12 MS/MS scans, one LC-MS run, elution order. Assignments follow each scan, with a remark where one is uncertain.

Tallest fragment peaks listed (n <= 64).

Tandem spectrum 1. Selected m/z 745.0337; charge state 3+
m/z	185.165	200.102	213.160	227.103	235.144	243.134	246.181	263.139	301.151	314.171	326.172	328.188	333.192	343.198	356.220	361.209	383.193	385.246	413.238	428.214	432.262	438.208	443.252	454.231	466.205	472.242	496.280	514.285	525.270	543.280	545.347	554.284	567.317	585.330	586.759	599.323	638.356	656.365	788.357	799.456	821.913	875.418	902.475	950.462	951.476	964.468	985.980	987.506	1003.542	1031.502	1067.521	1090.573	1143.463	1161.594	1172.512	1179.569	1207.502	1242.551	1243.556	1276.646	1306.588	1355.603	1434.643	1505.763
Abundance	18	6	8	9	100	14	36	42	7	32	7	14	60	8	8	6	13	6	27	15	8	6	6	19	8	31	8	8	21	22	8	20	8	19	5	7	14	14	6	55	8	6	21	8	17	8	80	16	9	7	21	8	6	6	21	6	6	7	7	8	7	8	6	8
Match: VYAGAEHP[+15.9949]HEAQQPEVLDVK
Estimated probability: 35%
Alternative assignments: something unlisted (prob. 65%)
Precursor neutral mass: 2232.079 Da
Identified fragments: 246.181 = y2, 361.209 = y3, 799.456 = y7, 1505.763 = y13, 821.913 = y14^2, 950.462 = y17^2, 985.980 = y18^2, 1067.521 = y19^2, 263.139 = b2, 1306.588 = b12, 1434.643 = b13, 343.198 = y3-H2O, 235.144 = a2, 200.102 = int(AGA), 326.172 = int(PEV), 328.188 = int(VLD), 454.231 = int(QPEV), 466.205 = int(HEAQ), 554.284 = int(PEVLD)

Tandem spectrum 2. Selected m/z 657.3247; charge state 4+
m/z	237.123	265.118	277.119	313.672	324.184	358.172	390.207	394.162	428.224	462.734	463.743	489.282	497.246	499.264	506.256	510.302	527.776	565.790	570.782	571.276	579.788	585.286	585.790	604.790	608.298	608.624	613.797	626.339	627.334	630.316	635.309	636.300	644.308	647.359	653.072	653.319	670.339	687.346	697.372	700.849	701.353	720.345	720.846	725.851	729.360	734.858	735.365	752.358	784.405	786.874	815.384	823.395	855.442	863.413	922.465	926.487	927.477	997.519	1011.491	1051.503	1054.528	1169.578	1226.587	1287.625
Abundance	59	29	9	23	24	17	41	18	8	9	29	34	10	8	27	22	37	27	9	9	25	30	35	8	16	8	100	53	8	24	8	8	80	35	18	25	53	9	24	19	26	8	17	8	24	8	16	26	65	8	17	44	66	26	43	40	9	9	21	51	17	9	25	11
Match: KGGPGLHYGGSFELGN[+0.9840]GAAASAHVSQR
Estimated probability: 99%
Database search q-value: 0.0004 | Precursor neutral mass: 2625.270 Da
Identified fragments: 390.207 = y3, 489.282 = y4, 626.339 = y5, 313.672 = y5^2, 697.372 = y6, 784.405 = y7, 855.442 = y8, 428.224 = y8^2, 926.487 = y9, 463.743 = y9^2, 997.519 = y10, 499.264 = y10^2, 1054.528 = y11, 527.776 = y11^2, 1169.578 = y12, 585.286 = y12^2, 1226.587 = y13, 613.797 = y13^2, 670.339 = y14^2, 734.858 = y15^2, 510.302 = b6, 647.359 = b7, 324.184 = b7^2, 462.734 = b10^2, 1011.491 = b11, 506.256 = b11^2, 579.788 = b12^2, 1287.625 = b13, 644.308 = b13^2, 700.849 = b14^2, 729.360 = b15^2, 786.874 = b16^2, 815.384 = b17^2, 604.790 = y13-H2O^2, 725.851 = y15-H2O^2, 497.246 = b11-H2O^2, 570.782 = b12-H2O^2, 571.276 = b12-NH3^2, 635.309 = b13-H2O^2, 720.846 = b15-NH3^2, 653.072 = precursor-NH3^4, 277.119 = int(FE), 585.790 = y12^2 M+1, 653.319 = precursor-NH3^4 M+1, 701.353 = b14^2 M+1

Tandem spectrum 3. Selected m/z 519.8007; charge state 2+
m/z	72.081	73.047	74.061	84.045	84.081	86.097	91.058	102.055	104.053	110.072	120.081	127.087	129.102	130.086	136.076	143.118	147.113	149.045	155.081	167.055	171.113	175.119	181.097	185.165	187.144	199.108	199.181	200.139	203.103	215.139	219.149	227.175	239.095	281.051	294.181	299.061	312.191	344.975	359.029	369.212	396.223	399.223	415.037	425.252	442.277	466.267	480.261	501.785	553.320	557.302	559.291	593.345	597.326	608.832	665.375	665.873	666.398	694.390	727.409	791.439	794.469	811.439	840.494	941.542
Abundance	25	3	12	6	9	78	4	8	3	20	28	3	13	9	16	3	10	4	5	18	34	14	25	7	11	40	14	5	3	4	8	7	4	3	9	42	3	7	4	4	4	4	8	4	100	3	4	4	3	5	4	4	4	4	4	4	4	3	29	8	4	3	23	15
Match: PTIGLDPGIR
Estimated probability: 99%
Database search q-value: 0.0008 | Precursor neutral mass: 1037.587 Da
Identified fragments: 175.119 = y1, 442.277 = y4, 557.302 = y5, 727.409 = y7, 840.494 = y8, 941.542 = y9, 199.108 = b2, 312.191 = b3, 369.212 = b4, 597.326 = b6, 425.252 = y4-NH3, 181.097 = b2-H2O, 294.181 = b3-H2O, 171.113 = a2, 127.087 = int(PG-CO), 155.081 = int(PG), 187.144 = int(TI-CO), 215.139 = int(TI), 399.223 = int(IGLD), 74.061 = imm. T, 86.097 = imm. L/I

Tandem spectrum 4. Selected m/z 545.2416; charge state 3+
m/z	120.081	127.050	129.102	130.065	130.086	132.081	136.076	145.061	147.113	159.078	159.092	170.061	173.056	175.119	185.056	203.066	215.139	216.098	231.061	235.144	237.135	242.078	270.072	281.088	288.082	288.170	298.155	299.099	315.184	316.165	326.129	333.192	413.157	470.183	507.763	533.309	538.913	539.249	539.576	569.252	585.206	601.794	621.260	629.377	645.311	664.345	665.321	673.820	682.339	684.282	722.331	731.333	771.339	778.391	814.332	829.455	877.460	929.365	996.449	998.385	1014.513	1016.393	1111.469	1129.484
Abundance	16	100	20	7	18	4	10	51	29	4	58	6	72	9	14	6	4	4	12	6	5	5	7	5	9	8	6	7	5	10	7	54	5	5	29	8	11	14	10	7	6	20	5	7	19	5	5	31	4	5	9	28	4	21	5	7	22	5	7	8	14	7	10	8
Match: GDN[+0.9840]GSGMHVNMSIWK
Estimated probability: 90%
Precursor neutral mass: 1632.703 Da
Identified fragments: 147.113 = y1, 333.192 = y2, 533.309 = y4, 664.345 = y5, 778.391 = y6, 877.460 = y7, 1014.513 = y8, 507.763 = y8^2, 601.794 = y10^2, 645.311 = y11^2, 673.820 = y12^2, 731.333 = y13^2, 173.056 = b2, 288.082 = b3, 129.102 = y1-H2O, 130.086 = y1-NH3, 315.184 = y2-H2O, 316.165 = y2-NH3, 722.331 = y13-H2O^2, 270.072 = b3-H2O, 145.061 = a2, 203.066 = int(DN[+0.9840]-CO), 231.061 = int(DN[+0.9840]), 237.135 = int(HV), 326.129 = int(GMH), 413.157 = int(SGMH), 159.092 = imm. W

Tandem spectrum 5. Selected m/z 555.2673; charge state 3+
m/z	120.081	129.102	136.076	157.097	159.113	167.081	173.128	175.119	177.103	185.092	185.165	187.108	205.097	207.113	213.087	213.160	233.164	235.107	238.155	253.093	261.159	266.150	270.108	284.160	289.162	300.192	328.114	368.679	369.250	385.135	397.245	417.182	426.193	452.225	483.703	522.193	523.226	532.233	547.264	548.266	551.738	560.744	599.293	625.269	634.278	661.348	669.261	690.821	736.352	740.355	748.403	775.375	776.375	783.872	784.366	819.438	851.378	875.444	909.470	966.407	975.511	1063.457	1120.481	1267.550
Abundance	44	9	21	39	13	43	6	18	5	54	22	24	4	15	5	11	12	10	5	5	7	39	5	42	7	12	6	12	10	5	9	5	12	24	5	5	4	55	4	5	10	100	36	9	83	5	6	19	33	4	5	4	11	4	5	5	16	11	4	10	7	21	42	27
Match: PSVIFGPDDHFYNR
Estimated probability: 99%
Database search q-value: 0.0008 | Precursor neutral mass: 1662.780 Da
Identified fragments: 175.119 = y1, 289.162 = y2, 452.225 = y3, 599.293 = y4, 736.352 = y5, 368.679 = y5^2, 851.378 = y6, 426.193 = y6^2, 966.407 = y7, 483.703 = y7^2, 1063.457 = y8, 532.233 = y8^2, 1120.481 = y9, 560.744 = y9^2, 1267.550 = y10, 634.278 = y10^2, 690.821 = y11^2, 740.355 = y12^2, 783.872 = y13^2, 185.092 = b2, 284.160 = b3, 397.245 = b4, 523.226 = y8-H2O^2, 551.738 = y9-H2O^2, 625.269 = y10-H2O^2, 167.081 = b2-H2O, 266.150 = b3-H2O, 157.097 = a2, 369.250 = a4, 159.113 = int(SV-CO), 177.103 = int(FG-CO), 185.165 = int(VI-CO), 187.108 = int(SV), 205.097 = int(FG), 213.087 = int(PD), 213.160 = int(VI), 233.164 = int(IF-CO), 253.093 = int(DH), 261.159 = int(IF), 270.108 = int(GPD), 300.192 = int(SVI), 328.114 = int(PDD), 385.135 = int(GPDD), 120.081 = imm. F, 136.076 = imm. Y

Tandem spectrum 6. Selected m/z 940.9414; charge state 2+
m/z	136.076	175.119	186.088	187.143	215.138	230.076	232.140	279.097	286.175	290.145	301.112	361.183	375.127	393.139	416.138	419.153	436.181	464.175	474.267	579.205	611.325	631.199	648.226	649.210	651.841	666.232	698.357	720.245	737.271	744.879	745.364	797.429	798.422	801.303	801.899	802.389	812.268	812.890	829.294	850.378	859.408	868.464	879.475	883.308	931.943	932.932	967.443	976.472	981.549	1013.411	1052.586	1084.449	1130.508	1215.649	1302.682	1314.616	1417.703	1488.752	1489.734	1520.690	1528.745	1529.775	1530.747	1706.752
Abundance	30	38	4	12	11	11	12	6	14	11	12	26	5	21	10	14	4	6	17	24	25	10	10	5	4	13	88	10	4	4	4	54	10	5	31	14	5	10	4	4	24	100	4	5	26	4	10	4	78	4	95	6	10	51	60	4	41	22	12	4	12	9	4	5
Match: YN[+0.9840]NADSYALAVSHLADR
Estimated probability: 95%
Precursor neutral mass: 1879.868 Da
Identified fragments: 175.119 = y1, 290.145 = y2, 361.183 = y3, 474.267 = y4, 611.325 = y5, 698.357 = y6, 797.429 = y7, 868.464 = y8, 981.549 = y9, 1052.586 = y10, 1215.649 = y11, 1302.682 = y12, 651.841 = y12^2, 1417.703 = y13, 1488.752 = y14, 744.879 = y14^2, 801.899 = y15^2, 859.408 = y16^2, 279.097 = b2, 393.139 = b3, 464.175 = b4, 579.205 = b5, 666.232 = b6, 829.294 = b7, 1013.411 = b9, 1084.449 = b10, 1520.690 = b14, 1706.752 = b16, 375.127 = b3-H2O, 648.226 = b6-H2O, 649.210 = b6-NH3, 812.268 = b7-NH3, 883.308 = b8-NH3, 436.181 = a4, 801.303 = a7, 931.943 = precursor-H2O^2, 186.088 = int(NA), 230.076 = int(N[+0.9840]N), 301.112 = int(N[+0.9840]NA), 416.138 = int(N[+0.9840]NAD), 136.076 = imm. Y

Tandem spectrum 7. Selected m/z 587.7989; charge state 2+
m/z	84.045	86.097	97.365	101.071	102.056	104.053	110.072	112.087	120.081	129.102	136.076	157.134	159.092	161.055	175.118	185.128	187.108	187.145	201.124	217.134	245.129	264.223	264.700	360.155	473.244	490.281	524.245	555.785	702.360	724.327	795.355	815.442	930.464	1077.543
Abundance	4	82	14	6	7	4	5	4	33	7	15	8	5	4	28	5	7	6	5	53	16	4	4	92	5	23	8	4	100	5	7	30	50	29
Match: PFDLPDLMAR
Estimated probability: 99%
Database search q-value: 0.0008 | Precursor neutral mass: 1173.583 Da
Identified fragments: 175.118 = y1, 490.281 = y4, 702.360 = y6, 815.442 = y7, 930.464 = y8, 1077.543 = y9, 245.129 = b2, 360.155 = b3, 473.244 = b4, 217.134 = a2, 86.097 = imm. L/I, 104.053 = imm. M, 112.087 = imm. R-NH3, 120.081 = imm. F

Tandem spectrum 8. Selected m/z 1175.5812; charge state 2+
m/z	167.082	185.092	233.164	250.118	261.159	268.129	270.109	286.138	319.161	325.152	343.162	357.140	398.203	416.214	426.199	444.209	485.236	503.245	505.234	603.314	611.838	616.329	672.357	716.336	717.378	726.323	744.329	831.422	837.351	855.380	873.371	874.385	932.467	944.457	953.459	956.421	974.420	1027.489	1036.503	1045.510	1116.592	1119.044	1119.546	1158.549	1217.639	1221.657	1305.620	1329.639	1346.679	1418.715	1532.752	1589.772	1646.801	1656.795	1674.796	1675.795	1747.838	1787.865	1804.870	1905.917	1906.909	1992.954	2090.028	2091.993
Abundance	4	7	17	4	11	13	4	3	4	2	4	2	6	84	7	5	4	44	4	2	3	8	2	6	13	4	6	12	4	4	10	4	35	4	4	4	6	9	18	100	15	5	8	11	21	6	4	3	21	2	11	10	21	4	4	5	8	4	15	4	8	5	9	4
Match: LFPSTGTGGWETAITNTLSPGDK
Estimated probability: 99%
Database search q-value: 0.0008 | Precursor neutral mass: 2349.148 Da
Identified fragments: 319.161 = y3, 416.214 = y4, 503.245 = y5, 616.329 = y6, 717.378 = y7, 831.422 = y8, 932.467 = y9, 1116.592 = y11, 1217.639 = y12, 1346.679 = y13, 1532.752 = y14, 1589.772 = y15, 1646.801 = y16, 1747.838 = y17, 1804.870 = y18, 1905.917 = y19, 953.459 = y19^2, 1992.954 = y20, 2090.028 = y21, 1045.510 = y21^2, 1119.044 = y22^2, 261.159 = b2, 603.314 = b6, 1305.620 = b13, 398.203 = y4-H2O, 485.236 = y5-H2O, 1329.639 = y13-NH3, 1787.865 = y18-NH3, 944.457 = y19-H2O^2, 1036.503 = y21-H2O^2, 233.164 = a2, 167.082 = int(PS-H2O), 185.092 = int(PS), 268.129 = int(PST-H2O), 270.109 = int(PGD), 286.138 = int(PST), 343.162 = int(PSTG), 357.140 = int(SPGD), 444.209 = int(PSTGT), 1119.546 = y22^2 M+1, 1906.909 = y19 M+1

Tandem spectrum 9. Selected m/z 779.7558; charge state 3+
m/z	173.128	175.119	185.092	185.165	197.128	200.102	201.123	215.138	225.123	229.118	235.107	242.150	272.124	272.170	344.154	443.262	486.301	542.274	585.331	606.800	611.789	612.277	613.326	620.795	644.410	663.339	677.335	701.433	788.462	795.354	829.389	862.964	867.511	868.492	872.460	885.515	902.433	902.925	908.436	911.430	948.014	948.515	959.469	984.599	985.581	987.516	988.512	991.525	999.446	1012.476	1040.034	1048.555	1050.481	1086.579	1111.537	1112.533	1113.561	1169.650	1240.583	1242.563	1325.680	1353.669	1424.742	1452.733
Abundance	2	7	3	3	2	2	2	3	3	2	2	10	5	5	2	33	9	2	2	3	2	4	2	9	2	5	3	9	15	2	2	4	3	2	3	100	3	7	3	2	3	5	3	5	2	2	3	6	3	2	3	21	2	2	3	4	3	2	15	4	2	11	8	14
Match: LQNSGLFETVELVPSGGTLVVR and a sodium ion in place of a proton (+21.982 Da), position not fixed by the fragments
Estimated probability: 90%
Precursor neutral mass: 2336.246 Da
Identified fragments: 175.119 = y1, 644.410 = y6, 701.433 = y7, 788.462 = y8, 885.515 = y9, 443.262 = y9^2, 862.964 = y16^2, 948.014 = y18^2, 991.525 = y19^2, 1048.555 = y20^2, 242.150 = b2, 613.326 = b6, 911.430 = b8, 1012.476 = b9, 1111.537 = b10, 1240.583 = b11, 1353.669 = b12, 1452.733 = b13, 867.511 = y9-H2O, 868.492 = y9-NH3, 1040.034 = y20-NH3^2, 225.123 = b2-NH3, 585.331 = a6, 1325.680 = a12, 1424.742 = a13, 173.128 = int(TV-CO), 185.092 = int(PS), 197.128 = int(VP), 201.123 = int(TV), 215.138 = int(TL), 229.118 = int(VE), 948.515 = y18^2 M+1, 1112.533 = b10 M+1

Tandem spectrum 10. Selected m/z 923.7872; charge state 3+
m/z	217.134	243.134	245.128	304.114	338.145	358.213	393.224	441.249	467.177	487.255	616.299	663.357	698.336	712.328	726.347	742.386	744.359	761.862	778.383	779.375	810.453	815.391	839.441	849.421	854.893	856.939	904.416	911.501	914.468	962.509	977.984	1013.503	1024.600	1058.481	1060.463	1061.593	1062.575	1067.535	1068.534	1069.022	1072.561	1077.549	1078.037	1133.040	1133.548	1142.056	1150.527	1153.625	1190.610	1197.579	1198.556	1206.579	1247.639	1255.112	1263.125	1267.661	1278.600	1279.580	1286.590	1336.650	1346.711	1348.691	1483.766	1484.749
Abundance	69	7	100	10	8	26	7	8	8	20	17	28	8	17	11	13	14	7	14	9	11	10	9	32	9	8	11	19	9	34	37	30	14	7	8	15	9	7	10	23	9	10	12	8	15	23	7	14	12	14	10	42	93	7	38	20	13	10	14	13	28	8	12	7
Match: PFIEEQAGADLDHVGEVLADQAAFAR
Estimated probability: 99%
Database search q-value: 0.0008 | Precursor neutral mass: 2768.340 Da
Identified fragments: 393.224 = y3, 663.357 = y6, 778.383 = y7, 849.421 = y8, 962.509 = y9, 1190.610 = y11, 1247.639 = y12, 1346.711 = y13, 1483.766 = y14, 742.386 = y14^2, 977.984 = y19^2, 1013.503 = y20^2, 1142.056 = y22^2, 1206.579 = y23^2, 1263.125 = y24^2, 1336.650 = y25^2, 245.128 = b2, 358.213 = b3, 487.255 = b4, 616.299 = b5, 744.359 = b6, 815.391 = b7, 1058.481 = b10, 1286.590 = b12, 712.328 = b13^2, 761.862 = b14^2, 854.893 = b16^2, 1068.534 = y21-H2O^2, 1069.022 = y21-NH3^2, 1133.040 = y22-H2O^2, 1133.548 = y22-NH3^2, 1197.579 = y23-H2O^2, 726.347 = b6-H2O, 217.134 = a2, 243.134 = int(IE)

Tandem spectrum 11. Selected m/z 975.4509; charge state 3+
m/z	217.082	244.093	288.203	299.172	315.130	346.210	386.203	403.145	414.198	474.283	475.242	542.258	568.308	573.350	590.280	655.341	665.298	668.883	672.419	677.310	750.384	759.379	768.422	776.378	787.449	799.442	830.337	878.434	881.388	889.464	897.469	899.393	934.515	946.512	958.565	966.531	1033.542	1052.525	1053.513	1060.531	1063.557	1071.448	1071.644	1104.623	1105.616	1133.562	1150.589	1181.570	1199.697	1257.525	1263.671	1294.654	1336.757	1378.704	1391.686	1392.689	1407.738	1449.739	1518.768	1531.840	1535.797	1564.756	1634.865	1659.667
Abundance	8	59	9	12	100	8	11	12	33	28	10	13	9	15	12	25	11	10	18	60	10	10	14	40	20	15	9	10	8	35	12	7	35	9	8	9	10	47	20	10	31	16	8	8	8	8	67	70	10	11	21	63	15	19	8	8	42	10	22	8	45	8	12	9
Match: EQGNHVSFGDWTDADLSEFDVVWLR as its M+2 isotope
Estimated probability: 99%
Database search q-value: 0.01 | Precursor neutral mass: 2923.331 Da (M+2 peak)
Identified fragments: 288.203 = y2, 474.283 = y3, 573.350 = y4, 672.419 = y5, 787.449 = y6, 934.515 = y7, 1063.557 = y8, 1150.589 = y9, 1263.671 = y10, 1378.704 = y11, 1449.739 = y12, 1564.756 = y13, 315.130 = b3, 665.298 = b6, 899.393 = b8, 1071.448 = b10, 1257.525 = b11, 1659.667 = b15, 830.337 = b15^2, 1133.562 = y9-NH3, 881.388 = b8-H2O, 403.145 = int(TDAD)

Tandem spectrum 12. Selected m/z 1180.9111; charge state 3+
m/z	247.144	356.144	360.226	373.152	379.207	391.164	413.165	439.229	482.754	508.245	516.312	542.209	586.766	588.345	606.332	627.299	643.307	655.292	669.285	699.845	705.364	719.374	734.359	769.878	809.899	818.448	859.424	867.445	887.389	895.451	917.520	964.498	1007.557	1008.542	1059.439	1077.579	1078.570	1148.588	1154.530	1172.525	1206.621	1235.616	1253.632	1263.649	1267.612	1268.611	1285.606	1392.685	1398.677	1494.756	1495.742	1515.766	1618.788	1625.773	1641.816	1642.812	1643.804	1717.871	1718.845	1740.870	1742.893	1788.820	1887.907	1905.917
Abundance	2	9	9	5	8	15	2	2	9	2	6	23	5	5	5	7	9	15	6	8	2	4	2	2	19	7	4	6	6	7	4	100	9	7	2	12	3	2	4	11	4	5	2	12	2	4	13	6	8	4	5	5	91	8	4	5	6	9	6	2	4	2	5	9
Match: MSATPGDQVGDILLSASYVP[+15.9949]EEGEIPGGFAGVFGR as its M+1 isotope
Estimated probability: 99%
Precursor neutral mass: 3539.711 Da (M+1 peak)
Identified fragments: 379.207 = y3, 606.332 = y6, 867.445 = y9, 964.498 = y10, 482.754 = y10^2, 1077.579 = y11, 1206.621 = y12, 1263.649 = y13, 1392.685 = y14, 391.164 = b4, 887.389 = b9, 1059.439 = b11, 1172.525 = b12, 1285.606 = b13, 1398.677 = b14, 1643.804 = b17, 1905.917 = b19, 373.152 = b4-H2O, 1887.907 = b19-H2O, 247.144 = int(VF)

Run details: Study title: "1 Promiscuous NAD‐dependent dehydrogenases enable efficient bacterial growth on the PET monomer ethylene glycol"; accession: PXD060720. Organism of origin: Paracoccus denitrificans SD1. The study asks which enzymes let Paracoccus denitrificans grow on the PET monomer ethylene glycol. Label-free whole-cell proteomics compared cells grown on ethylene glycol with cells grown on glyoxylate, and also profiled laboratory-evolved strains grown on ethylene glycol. Protease used: trypsin. The mass spectrometer used was Orbitrap Exploris 480, with HCD as the fragmentation method.